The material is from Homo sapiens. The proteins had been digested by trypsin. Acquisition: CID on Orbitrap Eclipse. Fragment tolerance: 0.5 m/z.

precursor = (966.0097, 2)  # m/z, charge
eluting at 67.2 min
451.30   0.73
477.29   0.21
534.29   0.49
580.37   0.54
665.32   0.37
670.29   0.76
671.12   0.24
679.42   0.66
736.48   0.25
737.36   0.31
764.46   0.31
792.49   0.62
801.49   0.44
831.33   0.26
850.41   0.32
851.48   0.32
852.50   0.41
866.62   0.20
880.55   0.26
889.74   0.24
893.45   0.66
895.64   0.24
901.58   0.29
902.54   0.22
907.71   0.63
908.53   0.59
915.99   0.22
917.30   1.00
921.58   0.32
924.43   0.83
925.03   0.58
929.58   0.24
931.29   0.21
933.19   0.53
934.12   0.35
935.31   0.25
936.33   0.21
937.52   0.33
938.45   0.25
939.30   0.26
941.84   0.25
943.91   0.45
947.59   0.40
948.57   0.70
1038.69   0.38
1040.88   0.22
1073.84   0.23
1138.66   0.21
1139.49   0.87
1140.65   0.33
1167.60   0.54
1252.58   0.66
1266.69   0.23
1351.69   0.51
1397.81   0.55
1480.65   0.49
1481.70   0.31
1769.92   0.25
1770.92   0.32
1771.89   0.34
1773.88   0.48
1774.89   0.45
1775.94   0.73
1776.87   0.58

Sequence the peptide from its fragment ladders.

The precursor appears at m/z 966.0097 with charge 2+; its neutral mass is 1930.005 Da.

y ions read from the C-terminal end; the starting point is water plus a proton (19.018):
y1 451.30: +432.28 = K(+304.21)
y2 580.37: +129.07 = E
y3 679.42: +99.05 = V
y4 792.49: +113.07 = L/I
y5 907.71: +115.22 = D
y6 1038.69: +130.98 = M
y7 1167.60: +128.91 = E
y8 1266.69: +99.09 = V
y9 1397.81: +131.12 = M
Gap between the last y ion and the whole peptide (MH+): 533.20 = maybe D + N, or Q + T, after taking off the terminal +304.21; order not shown

From a start of one proton (1.007), the b ions read from the N-terminal end:
b2 534.29: +533.28 = maybe D + N, or Q + T, after taking off the terminal +304.21; order not shown
b3 665.32: +131.03 = M
b4 764.46: +99.14 = V
b5 893.45: +128.99 = E
b7 1139.49: +246.04 = maybe D + M, or F + V, or M(+15.99) + V; order not shown
b8 1252.58: +113.09 = L/I
b9 1351.69: +99.11 = V
b10 1480.65: +128.96 = E
Going from the last b ion to the whole peptide (MH+ minus water): 432.35 = K(+304.21)

Putting the steps together: [533.28]MVEMDLVEK(+304.21). This is not a full sequence. L stands for leucine or isoleucine, which have the same mass.

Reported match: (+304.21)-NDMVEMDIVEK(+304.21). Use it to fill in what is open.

(+304.21)-ND weighs 533.277, for the gap of 533.28.
The whole peptide comes to 1930.004 Da, against 1930.005 measured.

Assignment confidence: 99%
Peak annotations:
451.30,y1
534.29,b2
580.37,y2
665.32,b3
679.42,y3
736.48,a4
764.46,b4
792.49,y4
893.45,b5
907.71,y5
1038.69,y6
1139.49,b7
1140.65,b7 isotope
1167.60,y7
1252.58,b8
1266.69,y8
1351.69,b9
1397.81,y9
1480.65,b10
1481.70,b10 isotope